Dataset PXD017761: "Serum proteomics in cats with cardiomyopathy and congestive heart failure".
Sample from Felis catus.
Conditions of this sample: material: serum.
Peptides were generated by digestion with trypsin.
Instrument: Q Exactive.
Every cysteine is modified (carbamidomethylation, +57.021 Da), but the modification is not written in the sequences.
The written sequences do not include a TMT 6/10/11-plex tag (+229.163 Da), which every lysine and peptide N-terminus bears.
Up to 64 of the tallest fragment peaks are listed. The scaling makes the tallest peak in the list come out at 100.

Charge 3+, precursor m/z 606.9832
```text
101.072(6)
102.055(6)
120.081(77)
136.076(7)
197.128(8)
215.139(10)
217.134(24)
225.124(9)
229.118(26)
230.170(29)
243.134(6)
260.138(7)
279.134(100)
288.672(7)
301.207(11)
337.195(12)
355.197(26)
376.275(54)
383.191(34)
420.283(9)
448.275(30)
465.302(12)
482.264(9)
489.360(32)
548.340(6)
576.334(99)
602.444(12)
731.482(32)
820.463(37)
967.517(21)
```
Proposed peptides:
#1 AFQPFFVELTMPY [very high, 99%]
Modified residues: only the fixed ones
Chemical formula: C87[13C]4H128N15[15N]O21S
Calculated mass: 1817.9265 Da
Intensity explained: 66%
Backbone bonds with an ion: 6 of 12
Precursor neutral mass: 1817.928 Da
Fragment annotation: 279.134 y2 | 301.207 b1 | 448.275 b2 | 576.334 b3 | 820.463 b5 | 967.517 b6 | 420.283 a2 | 548.340 a3 | 197.128 int LT-H2O | 215.139 int LT | 225.124 int EL-H2O | 229.118 int VE | 243.134 int EL | 101.072 Q immonium | 102.055 E immonium | 120.081 F immonium | 136.076 Y immonium | 230.170 tag ion